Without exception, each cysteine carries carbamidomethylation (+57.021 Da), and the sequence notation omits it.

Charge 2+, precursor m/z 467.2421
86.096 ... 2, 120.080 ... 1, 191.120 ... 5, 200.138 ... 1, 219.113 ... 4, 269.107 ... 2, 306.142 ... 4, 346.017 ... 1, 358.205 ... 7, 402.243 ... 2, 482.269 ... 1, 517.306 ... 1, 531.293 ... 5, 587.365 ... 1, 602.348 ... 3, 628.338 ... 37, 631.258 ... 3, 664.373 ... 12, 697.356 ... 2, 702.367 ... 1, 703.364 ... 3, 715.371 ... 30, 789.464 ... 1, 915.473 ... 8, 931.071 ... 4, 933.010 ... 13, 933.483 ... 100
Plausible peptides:
1. AFSPEGGLR (0.99)
Molecular formula: C41H64N12O13; Backbone bonds with an ion: 4 of 8; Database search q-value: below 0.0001
Identified fragments:
ion	m/z
y6	628.34
y7	715.37
y5	531.29
a2	191.12
b3	306.14
b2	219.11
imm L/I	86.10
y7-18	697.36
y4	402.24
imm F	120.08

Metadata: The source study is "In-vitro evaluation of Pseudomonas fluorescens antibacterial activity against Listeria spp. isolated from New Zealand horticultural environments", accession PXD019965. Sampled organism(s): Pseudomonas fluorescens. Sample conditions: material: cells; medium: BHI broth; time: 24 h growth; extract: whole-cell lysate, tryptic digest. Proteins were proteolysed with trypsin. Instrument used: TripleTOF 6600.